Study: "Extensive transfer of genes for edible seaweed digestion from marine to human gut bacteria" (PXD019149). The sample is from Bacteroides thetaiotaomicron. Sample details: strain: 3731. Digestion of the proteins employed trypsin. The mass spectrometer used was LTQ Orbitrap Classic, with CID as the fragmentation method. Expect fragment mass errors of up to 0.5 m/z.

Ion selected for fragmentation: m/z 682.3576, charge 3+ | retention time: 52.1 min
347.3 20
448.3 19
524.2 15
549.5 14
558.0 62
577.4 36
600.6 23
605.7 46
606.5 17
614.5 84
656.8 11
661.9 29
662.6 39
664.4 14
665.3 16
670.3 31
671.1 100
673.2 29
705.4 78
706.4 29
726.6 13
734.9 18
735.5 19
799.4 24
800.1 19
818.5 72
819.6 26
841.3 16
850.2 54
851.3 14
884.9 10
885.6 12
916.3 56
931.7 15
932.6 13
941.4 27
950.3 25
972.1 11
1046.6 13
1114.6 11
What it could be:
  LTANREEANDLLQETSLK - confident, 99%
Elemental formula: C85H145N25O33
Calculated mass: 2044.0437 Da
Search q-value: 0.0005
Source protein: RNA polymerase ECF-type sigma factor (BT_1197, Q8A8H0)
Residues: 24-41
Measured neutral mass: 2044.051 Da
Assignments:
y3 347.3
y4 448.3
y9²⁺ 524.2
y14³⁺ or b10-NH3²⁺ 549.5
b10²⁺ 558.0
y5 577.4
b11²⁺ 614.5
b12-H2O²⁺ 661.9
b12²⁺ 671.1
y6 705.4
y6 isotope 706.4
b13²⁺ 734.9
b14²⁺ 799.4
y7 818.5
y7 isotope 819.6
b15²⁺ 850.2
b8 885.6
y16²⁺ 916.3
y8 931.7
b17²⁺ 950.3
y9 1046.6
b10 1114.6